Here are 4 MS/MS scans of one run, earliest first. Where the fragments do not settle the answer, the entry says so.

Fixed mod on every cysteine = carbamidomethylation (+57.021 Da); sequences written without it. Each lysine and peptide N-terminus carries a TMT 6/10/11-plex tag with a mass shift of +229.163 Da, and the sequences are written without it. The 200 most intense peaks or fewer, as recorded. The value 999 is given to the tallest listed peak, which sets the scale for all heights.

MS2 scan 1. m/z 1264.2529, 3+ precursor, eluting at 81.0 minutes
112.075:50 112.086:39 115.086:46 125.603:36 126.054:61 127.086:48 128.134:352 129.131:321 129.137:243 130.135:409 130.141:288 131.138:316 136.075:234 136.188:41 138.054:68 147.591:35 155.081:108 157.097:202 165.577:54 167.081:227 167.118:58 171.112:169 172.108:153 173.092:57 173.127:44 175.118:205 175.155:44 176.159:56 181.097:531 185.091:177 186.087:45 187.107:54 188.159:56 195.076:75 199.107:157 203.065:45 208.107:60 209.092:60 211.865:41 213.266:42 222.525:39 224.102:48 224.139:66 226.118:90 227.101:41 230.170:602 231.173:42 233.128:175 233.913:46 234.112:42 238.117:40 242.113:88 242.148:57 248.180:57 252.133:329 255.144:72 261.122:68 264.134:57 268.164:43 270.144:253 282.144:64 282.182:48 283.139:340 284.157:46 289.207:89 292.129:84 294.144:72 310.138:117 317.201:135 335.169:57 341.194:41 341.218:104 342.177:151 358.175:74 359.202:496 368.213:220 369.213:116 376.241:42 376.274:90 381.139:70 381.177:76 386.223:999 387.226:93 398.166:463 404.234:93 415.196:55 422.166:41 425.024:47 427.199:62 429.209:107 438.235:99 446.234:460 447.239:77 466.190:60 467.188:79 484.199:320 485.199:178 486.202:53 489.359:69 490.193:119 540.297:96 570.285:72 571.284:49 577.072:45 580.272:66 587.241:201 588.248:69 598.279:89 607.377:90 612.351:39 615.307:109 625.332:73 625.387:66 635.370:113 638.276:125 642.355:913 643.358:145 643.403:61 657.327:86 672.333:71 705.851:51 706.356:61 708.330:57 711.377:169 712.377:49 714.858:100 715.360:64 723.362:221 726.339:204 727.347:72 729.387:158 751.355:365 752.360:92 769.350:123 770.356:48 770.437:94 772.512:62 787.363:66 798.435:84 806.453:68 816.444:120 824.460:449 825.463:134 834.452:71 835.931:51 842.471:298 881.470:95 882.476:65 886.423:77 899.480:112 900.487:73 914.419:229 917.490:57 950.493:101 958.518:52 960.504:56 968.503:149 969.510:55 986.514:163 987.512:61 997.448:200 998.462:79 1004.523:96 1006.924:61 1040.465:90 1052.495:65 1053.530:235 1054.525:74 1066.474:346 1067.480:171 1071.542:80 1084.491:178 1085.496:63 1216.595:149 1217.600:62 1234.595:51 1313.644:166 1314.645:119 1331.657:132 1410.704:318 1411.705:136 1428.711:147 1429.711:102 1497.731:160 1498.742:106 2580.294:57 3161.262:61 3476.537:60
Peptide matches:
1. SS[Phospho]PGLYTSPGQDSLQPTAVS[Phospho]PPYGGDISPVSPSR - 80%
Peak assignments: {"112.086": "imm. R-NH3", "127.086": "int(PG-CO)", "128.134": "reporter", "129.131": "reporter", "129.137": "reporter", "130.135": "reporter", "130.141": "reporter", "131.138": "reporter", "136.075": "imm. Y", "155.081": "int(PG)", "157.097": "int(SP-CO)", "167.081": "int(SP-H2O)", "171.112": "int(GL)", "173.092": "int(TA)", "175.118": "y_1", "181.097": "int(PT-H2O)", "185.091": "int(SP)", "186.087": "int(GQ)", "187.107": "int(VS)", "199.107": "int(PT)", "203.065": "int(DS)", "224.102": "int(SPG-H2O)", "226.118": "int(QP)", "230.170": "cleaved tag", "231.173": "cleaved tag iso1", "233.128": "int(PY-CO)", "242.113": "int(SPG)", "242.148": "int(LQ)", "252.133": "int(PTA-H2O)", "261.122": "int(PY)", "268.164": "int(PGL)", "270.144": "int(PTA)", "283.139": "int(PGQ)", "284.157": "int(SPV)", "289.207": "a_1", "317.201": "b_1", "341.194": "y_3-H2O", "342.177": "y_3-NH3", "358.175": "int(PPY)", "359.202": "y_3", "369.213": "int(PTAV)", "386.223": "b_2-H3PO4", "387.226": "b_2-H3PO4 iso1", "398.166": "int(PGQD)", "415.196": "int(PPYG)", "429.209": "y_4-NH3", "446.234": "y_4", "447.239": "y_4 iso1", "466.190": "b_2-H2O", "484.199": "b_2", "485.199": "int(PGQDS)", "486.202": "int(PGQDS) iso1", "490.193": "int(PYGGD)", "540.297": "b_4-H3PO4", "587.241": "int(PPYGGD)", "588.248": "int(PPYGGD) iso1", "598.279": "int(PGQDSL)", "625.332": "y_6-NH3", "638.276": "b_4", "642.355": "y_6", "643.358": "y_6 iso1", "657.327": "y_13-H2O²⁺", "705.851": "y_14-H2O²⁺", "706.356": "y_14-H2O²⁺ iso1", "711.377": "y_7-H2O", "712.377": "y_7-H2O iso1", "714.858": "y_14²⁺", "715.360": "y_14²⁺ iso1", "723.362": "a_5", "729.387": "y_7", "751.355": "b_5", "752.360": "b_5 iso1", "816.444": "b_6-H3PO4", "824.460": "y_8-H2O", "825.463": "y_8-H2O iso1", "842.471": "y_8", "886.423": "a_6", "914.419": "b_6", "917.490": "b_7-H3PO4", "997.448": "b_7-H2O", "1004.523": "b_8-H3PO4", "1053.530": "y_11-H2O", "1054.525": "y_11-H2O iso1", "1071.542": "y_11", "1084.491": "b_8-H2O", "1085.496": "b_8-H2O iso1", "1216.595": "y_12-H2O", "1217.600": "y_12-H2O iso1", "1234.595": "y_12", "1313.644": "y_13-H2O", "1314.645": "y_13-H2O iso1", "1331.657": "y_13", "1410.704": "y_14-H2O", "1411.705": "y_14-H2O iso1", "1428.711": "y_14", "1429.711": "y_14 iso1", "1497.731": "y_15-H3PO4", "1498.742": "y_15-H3PO4 iso1"}

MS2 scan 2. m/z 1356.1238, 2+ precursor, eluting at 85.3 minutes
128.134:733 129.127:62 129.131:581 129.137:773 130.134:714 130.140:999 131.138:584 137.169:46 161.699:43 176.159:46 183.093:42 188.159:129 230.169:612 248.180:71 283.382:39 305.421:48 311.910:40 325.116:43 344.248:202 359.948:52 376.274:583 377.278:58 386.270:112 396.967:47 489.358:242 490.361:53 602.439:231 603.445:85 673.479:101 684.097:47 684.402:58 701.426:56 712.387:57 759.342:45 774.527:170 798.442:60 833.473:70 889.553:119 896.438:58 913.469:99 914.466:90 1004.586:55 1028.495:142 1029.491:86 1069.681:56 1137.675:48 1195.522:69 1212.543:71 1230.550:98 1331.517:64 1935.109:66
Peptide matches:
1. RGTGQS[Phospho]DDS[Phospho]DIWDDTALIK - 75%
2. RGT[Phospho]GQSDDS[Phospho]DIWDDTALIK - 25%
The site of the modification is ambiguous.
Peak assignments, assuming the first: {"128.134": "reporter", "129.127": "reporter", "129.131": "reporter", "129.137": "reporter", "130.134": "reporter", "130.140": "reporter", "131.138": "reporter", "230.169": "cleaved tag", "376.274": "y_1", "377.278": "y_1 iso1", "386.270": "b_1", "489.358": "y_2", "490.361": "y_2 iso1", "602.439": "y_3", "603.445": "y_3 iso1", "673.479": "y_4", "712.387": "b_5-NH3", "774.527": "y_5", "798.442": "b_6-H3PO4", "889.553": "y_6", "913.469": "b_7-H3PO4", "914.466": "b_7-H3PO4 iso1", "1004.586": "y_7", "1028.495": "b_8-H3PO4", "1029.491": "b_8-H3PO4 iso1"}

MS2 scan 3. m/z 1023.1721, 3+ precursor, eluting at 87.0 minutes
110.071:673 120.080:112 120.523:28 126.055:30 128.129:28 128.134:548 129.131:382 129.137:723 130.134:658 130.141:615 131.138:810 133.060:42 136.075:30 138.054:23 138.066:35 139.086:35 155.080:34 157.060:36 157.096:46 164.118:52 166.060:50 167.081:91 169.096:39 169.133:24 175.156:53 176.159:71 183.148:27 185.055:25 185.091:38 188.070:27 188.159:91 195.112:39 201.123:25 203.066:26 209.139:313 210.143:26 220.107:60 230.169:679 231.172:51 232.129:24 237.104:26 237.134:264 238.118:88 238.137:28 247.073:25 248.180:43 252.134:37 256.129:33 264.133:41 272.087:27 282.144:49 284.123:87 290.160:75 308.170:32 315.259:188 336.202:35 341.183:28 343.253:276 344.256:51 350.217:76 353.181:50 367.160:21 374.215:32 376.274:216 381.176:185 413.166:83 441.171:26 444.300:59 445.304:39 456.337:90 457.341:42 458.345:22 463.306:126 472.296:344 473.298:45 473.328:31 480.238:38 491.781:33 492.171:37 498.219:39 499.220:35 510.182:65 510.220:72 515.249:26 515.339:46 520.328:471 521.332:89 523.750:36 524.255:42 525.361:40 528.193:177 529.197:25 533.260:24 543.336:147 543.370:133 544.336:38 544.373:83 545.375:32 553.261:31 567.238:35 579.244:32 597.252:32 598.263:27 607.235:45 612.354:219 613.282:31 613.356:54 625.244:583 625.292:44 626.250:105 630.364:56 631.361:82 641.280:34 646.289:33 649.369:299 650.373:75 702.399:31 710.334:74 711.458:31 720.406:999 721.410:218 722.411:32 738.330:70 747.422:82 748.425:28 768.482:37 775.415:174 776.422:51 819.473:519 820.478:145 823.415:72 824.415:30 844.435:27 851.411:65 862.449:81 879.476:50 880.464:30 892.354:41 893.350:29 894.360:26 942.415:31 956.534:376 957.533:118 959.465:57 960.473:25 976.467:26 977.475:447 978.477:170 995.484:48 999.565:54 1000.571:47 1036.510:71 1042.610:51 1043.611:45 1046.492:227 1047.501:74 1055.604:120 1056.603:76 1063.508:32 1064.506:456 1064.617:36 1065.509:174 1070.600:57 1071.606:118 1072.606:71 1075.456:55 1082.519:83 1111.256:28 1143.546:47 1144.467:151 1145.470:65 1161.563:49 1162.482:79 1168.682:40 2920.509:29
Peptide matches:
1. LEASYS[Phospho]DSPPGEEDLLVHVAEGSK - 55%
2. LEAS[Phospho]YSDSPPGEEDLLVHVAEGSK - 35%
3. LEASYSDS[Phospho]PPGEEDLLVHVAEGSK - 10%
The site of the modification is ambiguous.
Peak assignments, assuming the first: {"110.071": "imm. H", "128.129": "reporter", "128.134": "reporter", "129.131": "reporter", "129.137": "reporter", "130.134": "reporter", "130.141": "reporter", "131.138": "reporter", "136.075": "imm. Y", "155.080": "int(PG)", "157.096": "int(SP-CO)", "167.081": "int(SP-H2O)", "185.055": "int(DS-H2O)", "185.091": "int(SP)", "195.112": "int(PP)", "203.066": "int(DS)", "209.139": "int(VH-CO)", "210.143": "int(VH-CO) iso1", "230.169": "cleaved tag", "231.172": "cleaved tag iso1", "237.134": "int(VH)", "238.137": "int(VH) iso1", "252.134": "int(PPG)", "264.133": "int(SPP-H2O)", "282.144": "int(SPP)", "284.123": "int(PGE)", "308.170": "int(HVA)", "315.259": "a_1", "336.202": "int(VHV)", "343.253": "b_1", "344.256": "b_1 iso1", "350.217": "int(LVH)", "376.274": "y_1", "381.176": "int(PPGE)", "413.166": "int(PGEE)", "444.300": "a_2", "463.306": "y_2", "472.296": "b_2", "473.298": "b_2 iso1", "510.220": "int(PPGEE)", "515.339": "a_3", "520.328": "y_3", "521.332": "y_3 iso1", "528.193": "int(PGEED)", "529.197": "int(PGEED) iso1", "543.336": "b_3", "544.336": "b_3 iso1", "612.354": "b_4-H2O", "613.356": "b_4-H2O iso1", "625.244": "int(PPGEED)", "626.250": "int(PPGEED) iso1", "630.364": "b_4", "631.361": "y_4-H2O", "641.280": "int(PGEEDL)", "649.369": "y_4", "650.373": "y_4 iso1", "702.399": "y_5-H2O", "720.406": "y_5", "721.410": "y_5 iso1", "722.411": "y_5 iso2", "775.415": "b_5-H2O", "776.422": "b_5-H2O iso1", "819.473": "y_6", "820.478": "y_6 iso1", "862.449": "b_6-H3PO4", "942.415": "b_6-H2O", "956.534": "y_7", "957.533": "y_7 iso1", "977.475": "b_7-H3PO4", "978.477": "b_7-H3PO4 iso1", "1055.604": "y_8", "1056.603": "y_8 iso1", "1064.506": "b_8-H3PO4", "1065.509": "b_8-H3PO4 iso1", "1075.456": "b_7", "1144.467": "b_8-H2O", "1145.470": "b_8-H2O iso1", "1161.563": "b_9-H3PO4", "1162.482": "b_8", "1168.682": "y_9"}

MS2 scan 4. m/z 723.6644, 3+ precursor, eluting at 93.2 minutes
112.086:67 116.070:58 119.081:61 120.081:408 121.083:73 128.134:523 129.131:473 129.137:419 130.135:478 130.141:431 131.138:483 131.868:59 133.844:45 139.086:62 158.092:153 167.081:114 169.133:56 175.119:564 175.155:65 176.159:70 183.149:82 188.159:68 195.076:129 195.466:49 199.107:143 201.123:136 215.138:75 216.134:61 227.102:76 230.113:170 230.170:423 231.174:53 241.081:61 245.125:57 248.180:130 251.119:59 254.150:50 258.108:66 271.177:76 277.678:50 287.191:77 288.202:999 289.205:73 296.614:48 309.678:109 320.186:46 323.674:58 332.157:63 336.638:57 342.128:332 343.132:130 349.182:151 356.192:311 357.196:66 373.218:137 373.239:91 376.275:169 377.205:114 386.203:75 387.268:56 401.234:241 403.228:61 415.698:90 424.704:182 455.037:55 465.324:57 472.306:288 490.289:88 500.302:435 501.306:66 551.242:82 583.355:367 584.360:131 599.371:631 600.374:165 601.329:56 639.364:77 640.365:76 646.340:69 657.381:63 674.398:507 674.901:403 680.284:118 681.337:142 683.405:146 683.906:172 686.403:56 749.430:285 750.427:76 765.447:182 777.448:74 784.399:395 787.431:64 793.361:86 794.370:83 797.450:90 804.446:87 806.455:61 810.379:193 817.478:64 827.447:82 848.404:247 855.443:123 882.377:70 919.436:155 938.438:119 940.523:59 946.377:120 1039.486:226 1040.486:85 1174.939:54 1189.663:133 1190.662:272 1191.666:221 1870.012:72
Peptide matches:
1. M[Oxidation]LS[Phospho]SSDAITQEFMDLR - 55%
2. M[Oxidation]LSS[Phospho]SDAITQEFMDLR - 40%
The site of the modification is ambiguous.
Peak assignments, assuming the first: {"112.086": "imm. R-NH3", "120.081": "imm. F", "121.083": "imm. F iso1", "128.134": "reporter", "129.131": "reporter", "129.137": "reporter", "130.135": "reporter", "130.141": "reporter", "131.138": "reporter", "158.092": "y_1-NH3", "175.119": "y_1", "230.170": "cleaved tag", "231.174": "cleaved tag iso1", "271.177": "y_2-NH3", "288.202": "y_2", "289.205": "y_2 iso1", "377.205": "b_1", "386.203": "y_3-NH3", "403.228": "y_3", "490.289": "b_2", "646.340": "b_4-H3PO4", "681.337": "y_5", "793.361": "y_6-NH3", "794.370": "y_6-NH3 iso1", "810.379": "y_6", "848.404": "b_6-H3PO4", "882.377": "b_6-CH4SO", "919.436": "b_7-H3PO4", "938.438": "y_7", "946.377": "b_6", "1039.486": "y_8", "1040.486": "y_8 iso1"}

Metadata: Material from Homo sapiens was analysed. Cells treated with JPH203 for 1 day; proteins digested, TMT-labelled, phosphopeptides enriched by immobilized metal affinity chromatography (IMAC) or whole proteome analysed; fractionated; LC-MS/MS on Q Exactive with MS2-based TMT quantitation. Experimental condition: strain: KKU-100; material: biliary tract cancer cells; extract: IMAC phosphopeptide enrichment. Proteins were subjected to digestion with trypsin. What were the spectra measured on? Q Exactive.